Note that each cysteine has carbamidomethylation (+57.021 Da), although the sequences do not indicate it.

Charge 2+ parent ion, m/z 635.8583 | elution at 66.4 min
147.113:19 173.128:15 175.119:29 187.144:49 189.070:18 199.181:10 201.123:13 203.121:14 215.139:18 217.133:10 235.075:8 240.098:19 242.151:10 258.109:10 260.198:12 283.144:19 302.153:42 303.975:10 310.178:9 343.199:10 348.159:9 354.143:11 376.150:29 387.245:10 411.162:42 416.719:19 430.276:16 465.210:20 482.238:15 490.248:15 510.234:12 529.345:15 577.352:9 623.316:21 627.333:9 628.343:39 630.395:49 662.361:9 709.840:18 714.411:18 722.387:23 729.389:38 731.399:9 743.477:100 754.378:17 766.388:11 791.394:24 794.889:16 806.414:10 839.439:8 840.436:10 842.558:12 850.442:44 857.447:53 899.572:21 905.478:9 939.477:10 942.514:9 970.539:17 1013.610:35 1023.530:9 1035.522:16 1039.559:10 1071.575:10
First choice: EQNGVLTVAALR
ID confidence: 99%
Molecular formula: C54H95N17O18
Calculated monoisotopic mass: 1269.7041 Da
Mass error: -1.6 ppm
Share of listed intensity explained: 33%
Backbone bonds with an ion: 8 of 11
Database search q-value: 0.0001
Protein match: ubiquitinyl hydrolase 1 (OTUD6B, A0AAA9TEN1)
Protein positions: 169-180
Interpreted peaks:
ion	m/z
y1	175.119
b2-H2O	240.098
int(VAA)	242.151
b2	258.109
int(TVAA)	343.199
b3-H2O	354.143
b4-H2O	411.162
y4	430.276
b5-H2O	510.234
y5	529.345
b6-H2O	623.316
y6	630.395
y7	743.477
y8	842.558
y9	899.572
y10	1013.610

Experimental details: The biological material was derived from Bos taurus. Recorded for this sample: material: testes parenchyma. Peptides were produced with trypsin as the protease. The instrument in this experiment was Q Exactive; ions were fragmented by HCD.